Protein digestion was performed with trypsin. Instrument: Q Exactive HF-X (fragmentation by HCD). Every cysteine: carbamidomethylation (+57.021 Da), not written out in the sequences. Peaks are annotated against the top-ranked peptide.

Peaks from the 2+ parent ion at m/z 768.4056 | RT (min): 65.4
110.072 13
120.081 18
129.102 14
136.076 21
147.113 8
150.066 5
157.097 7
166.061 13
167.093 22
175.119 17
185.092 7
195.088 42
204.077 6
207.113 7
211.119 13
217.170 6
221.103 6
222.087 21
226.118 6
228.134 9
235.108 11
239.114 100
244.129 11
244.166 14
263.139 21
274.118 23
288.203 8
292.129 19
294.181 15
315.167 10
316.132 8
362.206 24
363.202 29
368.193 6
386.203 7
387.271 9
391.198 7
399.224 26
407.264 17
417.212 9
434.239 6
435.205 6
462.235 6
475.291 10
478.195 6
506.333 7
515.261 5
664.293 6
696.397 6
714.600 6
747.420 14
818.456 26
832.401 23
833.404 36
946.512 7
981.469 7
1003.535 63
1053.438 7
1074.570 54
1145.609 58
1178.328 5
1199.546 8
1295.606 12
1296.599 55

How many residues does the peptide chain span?
15 residues in total.

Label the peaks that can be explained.
y1+ (175.12); y2+ (288.20); y3+ (387.27); y6+ (747.42); y7+ (818.46); y8+ (946.51); y9+ (1003.54); y10+ (1074.57); y11+ (1145.61); b2+ (235.11); b3+ (292.13); b4+ (391.20); b5+ (462.24); b3-H2O+ (274.12); b6-H2O+ (515.26); a2+ (207.11); a4+ (363.20); a5+ (434.24); int(SGV-H2O) (226.12); int(GVA) (228.13); int(SGV) (244.13); int(SGVA) (315.17); imm F (120.08)

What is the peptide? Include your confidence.
  FSGVAAGQACTVVLR (0.99)